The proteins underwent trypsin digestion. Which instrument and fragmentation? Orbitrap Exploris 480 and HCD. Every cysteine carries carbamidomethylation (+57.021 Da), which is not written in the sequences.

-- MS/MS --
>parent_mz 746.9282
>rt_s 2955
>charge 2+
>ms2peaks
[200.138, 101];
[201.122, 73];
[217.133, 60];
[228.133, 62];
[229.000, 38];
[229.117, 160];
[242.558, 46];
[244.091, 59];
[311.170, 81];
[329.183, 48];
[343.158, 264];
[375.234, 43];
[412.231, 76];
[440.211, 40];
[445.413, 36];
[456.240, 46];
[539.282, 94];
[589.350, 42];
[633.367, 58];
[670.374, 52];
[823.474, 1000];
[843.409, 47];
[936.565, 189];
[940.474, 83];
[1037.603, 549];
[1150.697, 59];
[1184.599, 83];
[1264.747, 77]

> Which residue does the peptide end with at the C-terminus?
The residue is arginine (R).

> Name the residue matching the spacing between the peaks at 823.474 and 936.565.
A residue mass of 113.084, that of leucine or isoleucine (L/I), matches the observed gap of 113.091.

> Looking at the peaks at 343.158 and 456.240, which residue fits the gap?
The distance between the peaks is 113.082, which fits the residue mass of leucine or isoleucine (L/I), 113.084.

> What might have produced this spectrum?
VENITLPHTLLSR, 0.99

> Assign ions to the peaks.
int(NI-CO) 200.138
a(2) 201.122
int(NI) 228.133
b(2) 229.117
int(EN) 244.091
int(NIT-H2O) 311.170
int(NIT) 329.183
b(3) 343.158
y(3) 375.234
b(4) 456.240
b(5)-H2O 539.282
b(6) 670.374
y(7) 823.474
y(8) 936.565
y(9) 1037.603
y(10) 1150.697
y(11) 1264.747

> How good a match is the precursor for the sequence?
The theoretical m/z is 746.9277, which gives an error of +0.6 ppm.

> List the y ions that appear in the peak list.
y3, y7, y8, y9, y10 and y11.

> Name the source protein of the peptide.
DNA replication licensing factor mcm-4 (mcm-4, Q95XQ8), residues 590 to 602.